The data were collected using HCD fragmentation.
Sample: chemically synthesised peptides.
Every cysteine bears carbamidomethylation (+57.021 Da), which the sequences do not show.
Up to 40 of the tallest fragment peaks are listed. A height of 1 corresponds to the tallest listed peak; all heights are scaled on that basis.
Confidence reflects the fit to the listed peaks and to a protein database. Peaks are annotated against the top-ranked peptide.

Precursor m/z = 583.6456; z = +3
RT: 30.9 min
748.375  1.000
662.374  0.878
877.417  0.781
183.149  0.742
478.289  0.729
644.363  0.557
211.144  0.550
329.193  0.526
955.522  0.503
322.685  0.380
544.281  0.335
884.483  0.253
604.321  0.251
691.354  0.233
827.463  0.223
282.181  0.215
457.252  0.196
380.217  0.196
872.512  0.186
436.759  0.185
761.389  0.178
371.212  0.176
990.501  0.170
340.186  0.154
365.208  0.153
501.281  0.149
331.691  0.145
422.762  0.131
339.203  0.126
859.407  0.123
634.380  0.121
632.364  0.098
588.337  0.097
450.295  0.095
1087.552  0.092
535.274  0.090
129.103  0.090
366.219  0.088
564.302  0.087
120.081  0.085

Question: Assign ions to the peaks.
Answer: immonium F = 120.081, internal LP-CO = 183.149, internal LP = 211.144, internal ALP = 282.181, b6-H2O²⁺ = 322.685, y3 = 329.193, b6²⁺ = 331.691, internal PLE = 340.186, b3 = 365.208, b7-H2O²⁺ = 371.212, b7²⁺ = 380.217, b8²⁺ = 436.759, a4 = 450.295, y4 = 457.252, b4 = 478.289, b9²⁺ = 501.281, y10-H2O²⁺ = 535.274, y10²⁺ = 544.281, b11-H2O²⁺ = 564.302, y5 = 604.321, a6 = 634.380, b6-H2O = 644.363, b6 = 662.374, y6 = 691.354, y7 = 748.375, y8-H2O = 859.407, b8 = 872.512, y8 = 877.417, y9 = 990.501, y10 = 1087.552

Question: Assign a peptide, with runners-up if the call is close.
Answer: RHALPSPLEGSFQPGR 99%

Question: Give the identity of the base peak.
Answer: m/z 748.375: y7, the last 7 residues (GSFQPGR), charge 1+.

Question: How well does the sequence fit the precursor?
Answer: Error +1.8 ppm vs. calculated m/z 583.6445.

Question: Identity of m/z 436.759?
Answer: The m/z 436.759 peak is b8²⁺, meaning the first 8 residues (RHALPSPL), charge 2+.